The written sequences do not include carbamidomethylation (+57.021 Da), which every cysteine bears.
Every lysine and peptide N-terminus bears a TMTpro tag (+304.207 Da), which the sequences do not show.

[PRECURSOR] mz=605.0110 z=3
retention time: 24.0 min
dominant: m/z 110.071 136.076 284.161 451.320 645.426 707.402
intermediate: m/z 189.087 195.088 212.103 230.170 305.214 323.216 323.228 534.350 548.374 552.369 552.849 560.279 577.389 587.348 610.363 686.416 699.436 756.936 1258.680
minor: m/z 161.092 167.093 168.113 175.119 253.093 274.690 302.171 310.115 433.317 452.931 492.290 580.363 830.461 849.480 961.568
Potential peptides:
- GPQVYTM(ox)APPK	99%
Elemental formula: C70[13C]14H135N15[15N]4O22S | Calculated monoisotopic mass: 1812.0101 Da | Error: +0.6 ppm | Matched intensity: 38% | Residues the ladder does not order: G1-Q3, T6-A8
Identified fragments: immonium Y = 136.076 | y2 2+ = 274.690 | whole tag = 305.214 | y3 2+ = 323.216 | y1 = 451.320 | y2 = 548.374 | b3 = 587.348 | y3 = 645.426 | b4 = 686.416 | y4-NH3 = 699.436 | b5 = 849.480

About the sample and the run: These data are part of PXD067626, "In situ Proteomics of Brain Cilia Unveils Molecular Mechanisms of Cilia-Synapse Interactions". The sample derives from Mus musculus. Experimental condition: extract: streptavidin-enriched biotinylated proteins; fraction: fraction 6. Proteins were digested with trypsin. The fragmentation method was HCD.